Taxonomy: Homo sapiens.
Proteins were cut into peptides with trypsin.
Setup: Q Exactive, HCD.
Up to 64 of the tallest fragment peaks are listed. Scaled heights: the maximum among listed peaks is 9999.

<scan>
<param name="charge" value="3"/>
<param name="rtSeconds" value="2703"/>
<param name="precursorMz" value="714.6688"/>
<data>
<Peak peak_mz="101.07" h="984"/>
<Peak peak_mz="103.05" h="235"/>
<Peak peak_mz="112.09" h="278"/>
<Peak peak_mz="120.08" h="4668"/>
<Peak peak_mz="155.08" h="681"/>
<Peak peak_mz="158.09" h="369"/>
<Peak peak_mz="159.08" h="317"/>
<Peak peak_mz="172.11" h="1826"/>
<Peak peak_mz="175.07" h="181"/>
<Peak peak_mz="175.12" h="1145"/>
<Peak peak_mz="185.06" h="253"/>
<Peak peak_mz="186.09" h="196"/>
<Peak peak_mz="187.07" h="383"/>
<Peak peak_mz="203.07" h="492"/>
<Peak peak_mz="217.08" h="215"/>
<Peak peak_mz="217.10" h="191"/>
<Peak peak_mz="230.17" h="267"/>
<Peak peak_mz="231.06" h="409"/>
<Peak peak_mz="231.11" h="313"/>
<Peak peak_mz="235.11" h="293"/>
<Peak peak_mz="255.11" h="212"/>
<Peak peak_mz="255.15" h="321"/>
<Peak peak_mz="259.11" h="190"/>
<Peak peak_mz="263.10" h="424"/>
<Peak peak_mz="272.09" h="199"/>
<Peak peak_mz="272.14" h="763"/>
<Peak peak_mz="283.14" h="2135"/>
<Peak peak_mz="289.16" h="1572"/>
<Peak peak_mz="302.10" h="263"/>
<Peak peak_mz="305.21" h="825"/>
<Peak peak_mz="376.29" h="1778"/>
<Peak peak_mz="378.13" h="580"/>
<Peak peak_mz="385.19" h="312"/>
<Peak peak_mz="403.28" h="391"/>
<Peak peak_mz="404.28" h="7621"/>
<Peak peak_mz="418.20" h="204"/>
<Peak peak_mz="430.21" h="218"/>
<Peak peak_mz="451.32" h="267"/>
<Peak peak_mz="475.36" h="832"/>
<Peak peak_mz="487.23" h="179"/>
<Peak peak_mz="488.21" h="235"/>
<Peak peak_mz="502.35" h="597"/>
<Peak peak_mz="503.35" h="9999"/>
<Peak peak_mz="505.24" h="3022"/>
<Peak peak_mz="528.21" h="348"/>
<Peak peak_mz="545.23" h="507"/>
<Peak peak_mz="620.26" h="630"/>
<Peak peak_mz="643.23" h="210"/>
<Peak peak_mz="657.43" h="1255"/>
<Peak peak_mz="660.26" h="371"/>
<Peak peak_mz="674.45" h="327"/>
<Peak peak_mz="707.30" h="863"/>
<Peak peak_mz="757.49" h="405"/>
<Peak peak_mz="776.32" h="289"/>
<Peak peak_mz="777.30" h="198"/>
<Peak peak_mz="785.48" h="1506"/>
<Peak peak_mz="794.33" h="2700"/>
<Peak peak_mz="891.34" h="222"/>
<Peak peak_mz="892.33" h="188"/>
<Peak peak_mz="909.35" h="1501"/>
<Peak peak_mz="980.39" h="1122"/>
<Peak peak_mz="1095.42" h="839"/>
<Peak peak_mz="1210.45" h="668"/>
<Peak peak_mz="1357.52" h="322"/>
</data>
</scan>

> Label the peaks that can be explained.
{"y1": 175.12, "y2": 289.16, "y3": 418.20, "y4": 505.24, "y5": 620.26, "y6": 707.30, "y7": 794.33, "y8": 909.35, "y9": 980.39, "y10": 1095.42, "y11": 1210.45, "y12": 1357.52, "b1": 404.28, "b2": 503.35, "b4": 657.43, "b5": 785.48, "y1-NH3": 158.09, "y2-NH3": 272.14, "y4-H2O": 487.23, "y4-NH3": 488.21, "y7-H2O": 776.32, "y7-NH3": 777.30, "y8-H2O": 891.34, "y8-NH3": 892.33, "a1": 376.29, "a2": 475.36, "a5": 757.49, "int(PG)": 155.08, "int(DA-CO)": 159.08, "int(SS)": 175.07, "int(DS-H2O)": 185.06, "int(GQ)": 186.09, "int(DA)": 187.07, "int(DS)": 203.07, "int(SE)": 217.08, "int(DD)": 231.06, "int(FD-CO)": 235.11, "int(FD)": 263.10, "int(PGQ)": 283.14, "int(DDA)": 302.10, "int(FDD)": 378.13, "int(PGQF)": 430.21, "int(PGQFD)": 545.23, "int(PGQFDD)": 660.26, "imm Q": 101.07, "imm R-NH3": 112.09, "imm F": 120.08, "intact tag": 305.21}

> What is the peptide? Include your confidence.
* [+304.2071]-VVPGQFDDADSSDSENR [almost certain, 99%]

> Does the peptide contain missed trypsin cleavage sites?
Missed sites: 0.

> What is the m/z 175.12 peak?
m/z 175.12, ion y1, the last residue (R), charge 1+.

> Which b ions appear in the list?
b1, b2, b4 and b5.

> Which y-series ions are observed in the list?
y1, y2, y3, y4, y5, y6, y7, y8, y9, y10, y11 and y12.